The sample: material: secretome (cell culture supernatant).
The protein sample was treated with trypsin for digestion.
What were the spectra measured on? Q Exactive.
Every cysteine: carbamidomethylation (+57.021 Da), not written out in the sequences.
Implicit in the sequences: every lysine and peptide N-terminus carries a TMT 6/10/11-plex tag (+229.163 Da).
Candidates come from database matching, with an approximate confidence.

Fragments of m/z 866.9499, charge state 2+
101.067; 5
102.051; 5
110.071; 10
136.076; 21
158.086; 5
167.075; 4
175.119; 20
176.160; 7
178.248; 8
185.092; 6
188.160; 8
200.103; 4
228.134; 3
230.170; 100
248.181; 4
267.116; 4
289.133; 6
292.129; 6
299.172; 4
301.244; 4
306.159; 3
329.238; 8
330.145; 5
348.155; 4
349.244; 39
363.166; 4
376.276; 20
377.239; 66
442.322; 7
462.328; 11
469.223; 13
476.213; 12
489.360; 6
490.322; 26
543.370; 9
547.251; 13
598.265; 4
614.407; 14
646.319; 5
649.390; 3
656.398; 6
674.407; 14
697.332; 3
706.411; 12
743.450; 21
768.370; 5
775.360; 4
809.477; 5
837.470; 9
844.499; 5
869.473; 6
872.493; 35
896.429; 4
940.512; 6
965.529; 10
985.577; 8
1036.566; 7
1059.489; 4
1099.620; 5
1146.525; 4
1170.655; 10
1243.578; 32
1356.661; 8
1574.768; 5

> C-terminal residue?
Arginine (R).

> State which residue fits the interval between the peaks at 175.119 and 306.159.
Between the peaks lies a gap of 131.040, matching methionine (M), for which the residue mass is 131.040.

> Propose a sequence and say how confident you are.
FLPSYQAVEYMR [99%]

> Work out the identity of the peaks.
136.076 -> Imm-Y, 175.119 -> y1, 185.092 -> internal PS, 200.103 -> internal QA, 230.170 -> whole tag, 289.133 -> y2-NH3, 292.129 -> internal YQ, 299.172 -> internal QAV, 306.159 -> y2, 330.145 -> internal PSY-H2O, 348.155 -> internal PSY, 349.244 -> a1, 363.166 -> internal YQA, 377.239 -> b1, 462.328 -> a2, 469.223 -> y3, 476.213 -> internal PSYQ, 490.322 -> b2, 547.251 -> internal PSYQA, 598.265 -> y4, 646.319 -> internal PSYQAV, 656.398 -> b4-H2O, 674.407 -> b4, 697.332 -> y5, 768.370 -> y6, 809.477 -> a5, 837.470 -> b5, 896.429 -> y7, 965.529 -> b6, 1036.566 -> b7, 1059.489 -> y8, 1146.525 -> y9, 1243.578 -> y10, 1356.661 -> y11